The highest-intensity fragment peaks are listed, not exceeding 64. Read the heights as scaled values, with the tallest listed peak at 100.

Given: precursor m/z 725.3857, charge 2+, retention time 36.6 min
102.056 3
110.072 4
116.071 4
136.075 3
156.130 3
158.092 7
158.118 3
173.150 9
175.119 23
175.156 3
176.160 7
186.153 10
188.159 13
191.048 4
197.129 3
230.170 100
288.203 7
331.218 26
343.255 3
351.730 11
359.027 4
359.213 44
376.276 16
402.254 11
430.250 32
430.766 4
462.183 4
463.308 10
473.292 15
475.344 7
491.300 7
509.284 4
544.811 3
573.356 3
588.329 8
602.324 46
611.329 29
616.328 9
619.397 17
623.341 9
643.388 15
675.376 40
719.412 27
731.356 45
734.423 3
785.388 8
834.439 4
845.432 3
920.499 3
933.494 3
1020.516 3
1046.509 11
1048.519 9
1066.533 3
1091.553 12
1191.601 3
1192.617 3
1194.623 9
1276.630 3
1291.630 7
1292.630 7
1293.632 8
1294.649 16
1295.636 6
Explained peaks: 376.276 [y1], 491.300 [y2], 719.412 [y3], 834.439 [y4], 1020.516 [y5], 1091.553 [y6], 359.213 [b1], 430.250 [b2], 616.328 [b3], 731.356 [b4], 473.292 [y2-H2O], 331.218 [a1], 402.254 [a2], 588.329 [a3], 102.056 [immonium E], 230.170 [cleaved tag]
Possible peptides:
* (+229.16)-EAWDK(+100.02)DK(+229.16), 90%
Modified residues: a TMT 6/10/11-plex tag on the N-terminus, succinylation on K5 and a TMT 6/10/11-plex tag on K7 | Precursor mass error: +1.1 ppm | Explained intensity: 46% | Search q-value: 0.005 | Source protein: Nebulin (Neb, A0A571BF58) | Taxon: Mus musculus

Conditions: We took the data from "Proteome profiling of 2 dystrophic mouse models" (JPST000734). The origin of the sample is Mus musculus. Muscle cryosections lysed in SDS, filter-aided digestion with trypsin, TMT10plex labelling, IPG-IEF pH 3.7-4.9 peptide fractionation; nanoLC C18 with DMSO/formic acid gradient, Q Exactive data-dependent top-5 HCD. The sample: strain: C57BL/6 background; material: tibialis anterior muscle; health: mixed: healthy and Duchenne muscular dystrophy models; time: 16 weeks of age; multiplexed genotypes: wild type, mdx, mdx52 (3 mice each); fraction: IEF fraction 15. The peptides result from digestion with trypsin. For these measurements the instrument was Q Exactive and fragmentation was done by HCD.